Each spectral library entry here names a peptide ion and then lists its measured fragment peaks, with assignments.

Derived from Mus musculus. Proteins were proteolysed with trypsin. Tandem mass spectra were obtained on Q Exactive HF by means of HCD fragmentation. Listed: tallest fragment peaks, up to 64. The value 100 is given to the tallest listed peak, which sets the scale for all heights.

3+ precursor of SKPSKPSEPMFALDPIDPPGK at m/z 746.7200
120.080(15) imm F;
129.102(100) y1-H2O;
130.086(7) y1-NH3;
136.075(11);
147.112(13) y1;
157.133(15) AL-CO internal;
171.112(6);
173.128(4);
175.118(7);
183.112(5);
183.148(4);
185.091(5) PS internal;
185.128(10) AL internal;
187.143(4);
198.123(6) b2-H2O;
200.102(7);
200.139(6);
201.123(6);
203.102(4);
215.138(6);
216.133(23) b2;
228.133(4);
229.100(4) PM internal;
258.107(6);
258.143(5);
270.143(7);
276.154(6);
288.202(11);
301.185(10) y3;
313.186(15) b3;
326.169(8) LDP internal;
362.205(7) y7++;
380.227(4) y4-H2O;
398.238(86) y4;
430.243(4);
431.247(5);
502.283(5);
513.267(5) y5;
563.284(8);
618.309(4);
626.309(5) PSKPSE internal;
646.273(6);
723.404(26) y7;
728.337(4);
733.333(4);
737.855(4);
838.428(11) y8;
841.436(5) b8;
854.400(6);
897.913(4);
951.512(6) y9;
962.432(4);
965.420(4);
977.543(6);
1001.474(6);
1022.553(5) y10;
1052.448(8);
1069.530(5) b10;
1072.512(5);
1169.619(4) y11;
1181.494(7);
1247.588(4);
1300.621(7);
1625.786(5)
Confidence: secure, 99%

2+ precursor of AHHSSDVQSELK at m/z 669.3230
129.102(77) y1-H2O;
130.086(23) y1-NH3;
136.087(5);
147.112(36) y1;
149.044(6);
166.061(14);
175.118(7);
181.108(26) a2;
192.076(21);
197.164(5);
209.102(100) b2;
225.042(6);
225.097(12) HS internal;
242.185(5) y2-H2O;
260.195(24) y2;
275.124(5) HH internal;
275.206(7);
299.170(6);
303.119(7);
328.150(25) b3-H2O;
341.017(6);
343.015(8);
346.161(24) b3;
355.069(5);
357.066(5);
359.027(14);
361.024(18);
431.693(6) b8++;
476.269(13) y4;
512.741(7);
526.225(5);
556.271(19) y10-H2O++;
565.276(53) y10++;
604.326(8) y5;
625.301(5);
633.806(15) y11++;
635.249(7) b6;
651.325(7);
651.806(11);
652.307(12);
654.282(9);
660.317(9) parent-H2O++;
662.995(6);
703.395(10) y6;
716.322(6);
734.323(9) b7;
808.857(8);
862.380(7) b8;
864.895(6);
865.399(9);
870.355(12);
881.409(5);
881.911(9);
905.453(20) y8;
929.447(8);
938.449(17);
974.475(6) y9-H2O;
983.439(8);
992.485(56) y9;
1024.477(6);
1060.436(6) b10-H2O;
1078.447(9) b10;
1111.534(8) y10-H2O;
1129.543(54) y10
Confidence: secure, 99%